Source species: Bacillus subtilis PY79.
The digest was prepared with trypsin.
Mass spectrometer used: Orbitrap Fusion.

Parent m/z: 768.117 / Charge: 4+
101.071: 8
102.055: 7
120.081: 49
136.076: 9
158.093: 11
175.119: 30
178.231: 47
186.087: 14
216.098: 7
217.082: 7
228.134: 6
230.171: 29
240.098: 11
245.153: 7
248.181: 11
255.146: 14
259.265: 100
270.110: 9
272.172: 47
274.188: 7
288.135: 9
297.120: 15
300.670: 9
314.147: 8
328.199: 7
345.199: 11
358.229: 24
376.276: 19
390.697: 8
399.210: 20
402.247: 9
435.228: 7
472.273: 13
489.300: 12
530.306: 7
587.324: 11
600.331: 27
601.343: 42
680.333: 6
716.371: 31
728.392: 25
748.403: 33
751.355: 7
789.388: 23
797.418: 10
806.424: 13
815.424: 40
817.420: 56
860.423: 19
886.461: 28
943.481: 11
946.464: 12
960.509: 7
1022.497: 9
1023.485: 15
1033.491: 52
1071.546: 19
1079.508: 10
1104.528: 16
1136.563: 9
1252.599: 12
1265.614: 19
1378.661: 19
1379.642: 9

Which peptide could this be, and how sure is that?
- [TMT6plex]-QNQQSAGQQGQFGTEFASETDAQQVR, 0.99

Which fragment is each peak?
immonium Q = 101.071 | immonium E = 102.055 | immonium F = 120.081 | y1-NH3 = 158.093 | y1 = 175.119 | int. GQ = 186.087 | int. QS = 216.098 | int. SE = 217.082 | int. QV = 228.134 | cleaved tag = 230.171 | y2 = 274.188 | int. GQQ = 314.147 | b1 = 358.229 | y3 = 402.247 | b2 = 472.273 | y4 = 530.306 | b3 = 600.331 | y5 = 601.343 | y6 = 716.371 | b4 = 728.392 | b5-H2O = 797.418 | b5 = 815.424 | y7 = 817.420 | b6 = 886.461 | b7 = 943.481 | y8 = 946.464 | y9 = 1033.491 | b8 = 1071.546 | y10 = 1104.528

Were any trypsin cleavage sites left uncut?
No.

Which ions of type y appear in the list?
y1, y2, y3, y4, y5, y6, y7, y8, y9 and y10.

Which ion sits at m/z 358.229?
Ion b1 is the peak at m/z 358.229: the first residue (Q), charge 1+.